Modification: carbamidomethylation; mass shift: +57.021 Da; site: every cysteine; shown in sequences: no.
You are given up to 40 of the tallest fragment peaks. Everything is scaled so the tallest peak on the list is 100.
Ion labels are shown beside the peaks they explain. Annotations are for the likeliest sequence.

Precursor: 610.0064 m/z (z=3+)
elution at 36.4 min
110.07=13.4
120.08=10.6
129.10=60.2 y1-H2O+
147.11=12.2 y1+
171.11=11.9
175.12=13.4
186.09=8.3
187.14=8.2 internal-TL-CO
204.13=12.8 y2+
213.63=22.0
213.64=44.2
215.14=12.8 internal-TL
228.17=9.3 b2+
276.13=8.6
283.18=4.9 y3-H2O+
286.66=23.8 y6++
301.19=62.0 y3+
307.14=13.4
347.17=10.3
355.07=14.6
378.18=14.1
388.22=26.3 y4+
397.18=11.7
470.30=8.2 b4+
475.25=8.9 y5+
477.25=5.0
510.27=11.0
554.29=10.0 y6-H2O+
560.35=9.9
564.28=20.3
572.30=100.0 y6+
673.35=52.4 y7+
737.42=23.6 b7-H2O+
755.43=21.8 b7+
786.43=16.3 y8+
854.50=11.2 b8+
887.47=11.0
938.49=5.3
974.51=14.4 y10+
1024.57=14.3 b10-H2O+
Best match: VKLESPTVSTLTPSSPGK (confident, 99%)
Mods: none | Formula: C80H138N20O28 | Precursor mass error: -0.9 ppm | Intensity explained: 66% | Bond coverage: 12 of 17 | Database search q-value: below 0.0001 | Observed mass: 1826.997 Da | Residues whose order the peaks leave open: V1-K2, L3-E4, S5-T7, S9-T10

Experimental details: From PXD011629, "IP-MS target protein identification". The sample: material: SDS-PAGE gel band of immunoprecipitate; treatment: immunoprecipitation with monoclonal antibody; extract: antibody pull-down, in-gel digest. Peptides were generated by digestion with trypsin. MS/MS fragmentation: HCD.